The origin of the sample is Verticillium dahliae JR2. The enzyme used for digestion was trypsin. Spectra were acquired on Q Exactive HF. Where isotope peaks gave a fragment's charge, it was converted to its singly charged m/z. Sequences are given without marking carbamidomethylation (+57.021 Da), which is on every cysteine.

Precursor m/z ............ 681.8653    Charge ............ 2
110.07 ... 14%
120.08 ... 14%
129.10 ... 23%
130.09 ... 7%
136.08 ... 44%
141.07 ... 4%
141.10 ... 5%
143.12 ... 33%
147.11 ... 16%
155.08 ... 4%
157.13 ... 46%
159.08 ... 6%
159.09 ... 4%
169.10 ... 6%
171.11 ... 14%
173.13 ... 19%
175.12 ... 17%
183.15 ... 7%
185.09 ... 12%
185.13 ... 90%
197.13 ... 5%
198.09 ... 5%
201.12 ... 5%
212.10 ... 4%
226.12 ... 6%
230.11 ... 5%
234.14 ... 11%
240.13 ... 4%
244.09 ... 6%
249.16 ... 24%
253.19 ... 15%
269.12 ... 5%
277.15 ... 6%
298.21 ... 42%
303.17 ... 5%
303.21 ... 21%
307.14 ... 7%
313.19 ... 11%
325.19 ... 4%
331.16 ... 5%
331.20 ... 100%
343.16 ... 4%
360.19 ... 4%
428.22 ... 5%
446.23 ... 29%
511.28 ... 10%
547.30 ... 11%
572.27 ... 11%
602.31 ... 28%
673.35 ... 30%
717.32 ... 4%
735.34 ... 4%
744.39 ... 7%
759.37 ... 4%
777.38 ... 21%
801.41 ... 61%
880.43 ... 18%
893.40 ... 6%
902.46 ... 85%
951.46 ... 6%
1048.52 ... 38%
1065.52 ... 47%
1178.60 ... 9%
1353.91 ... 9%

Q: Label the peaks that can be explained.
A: 129.10 [y1-H2O], 130.09 [y1-NH3], 136.08 [Imm-Y], 141.07 [internal TG-H2O], 147.11 [y1], 157.13 [a2], 159.08 [internal TG], 185.09 [internal PS], 185.13 [b2], 212.10 [internal TGA-H2O], 230.11 [internal TGA], 234.14 [y2], 249.16 [internal LY-CO], 277.15 [internal LY], 298.21 [b3], 313.19 [y3-H2O], 331.20 [y3], 343.16 [internal AGVD], 428.22 [y4-H2O], 446.23 [y4], 602.31 [y6], 673.35 [y7], 744.39 [y8], 801.41 [y9], 902.46 [y10], 1065.52 [y11], 1178.60 [y12]

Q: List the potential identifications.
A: {"LALYTGAAGVDPSK": "99%"}

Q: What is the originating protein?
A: NADP-dependent malic enzyme (BJF96_g1336, A0AA44WQJ6), residues 240 to 253; it is shared, with other genes numbering 1.

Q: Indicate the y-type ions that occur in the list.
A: y1, y2, y3, y4, y6, y7, y8, y9, y10, y11 and y12.

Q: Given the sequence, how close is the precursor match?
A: The theoretical m/z is 681.8668, which gives an error of -2.2 ppm.